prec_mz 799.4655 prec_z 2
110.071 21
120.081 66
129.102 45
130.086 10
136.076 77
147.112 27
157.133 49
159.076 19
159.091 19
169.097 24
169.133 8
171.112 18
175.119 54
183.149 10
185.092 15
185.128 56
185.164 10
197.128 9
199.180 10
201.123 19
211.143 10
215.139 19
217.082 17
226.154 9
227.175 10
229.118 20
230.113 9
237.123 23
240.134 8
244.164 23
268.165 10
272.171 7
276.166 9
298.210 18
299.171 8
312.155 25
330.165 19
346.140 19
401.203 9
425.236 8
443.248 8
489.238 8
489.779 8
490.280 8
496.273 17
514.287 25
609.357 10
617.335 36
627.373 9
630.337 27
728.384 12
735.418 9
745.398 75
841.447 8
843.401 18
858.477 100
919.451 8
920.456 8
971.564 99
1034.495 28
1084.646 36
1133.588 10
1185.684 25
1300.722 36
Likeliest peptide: ALLDTLLLQNNLTR
ID confidence: 0.99
Mass error: -2.2 ppm
Share of listed intensity explained: 55%
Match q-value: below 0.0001
Species: Phaeocystis antarctica
Precursor neutral mass: 1596.916 Da
Peak labels: y1 (175.119), y2 (276.166), y5 (617.335), y6 (745.398), y7 (858.477), y8 (971.564), y9 (1084.646), y10 (1185.684), y11 (1300.722), b2 (185.128), b3 (298.210), b5 (514.287), b6 (627.373), y7-NH3 (841.447), b5-H2O (496.273), b6-H2O (609.357), a2 (157.133), int TL-H2O (197.128), int LL-CO (199.180), int LD-CO (201.123), int TL (215.139), int DT (217.082), int LL (227.175), int LD (229.118), int LDT-H2O (312.155), int LDT (330.165), int LLDT (443.248)

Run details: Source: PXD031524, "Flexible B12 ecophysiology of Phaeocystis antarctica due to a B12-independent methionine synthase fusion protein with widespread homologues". Organism: Phaeocystis antarctica. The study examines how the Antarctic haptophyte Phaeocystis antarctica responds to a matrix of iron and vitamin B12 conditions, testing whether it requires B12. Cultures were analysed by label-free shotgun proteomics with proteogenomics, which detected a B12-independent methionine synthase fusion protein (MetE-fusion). The proteins underwent trypsin digestion. Acquisition instrument: Q Exactive.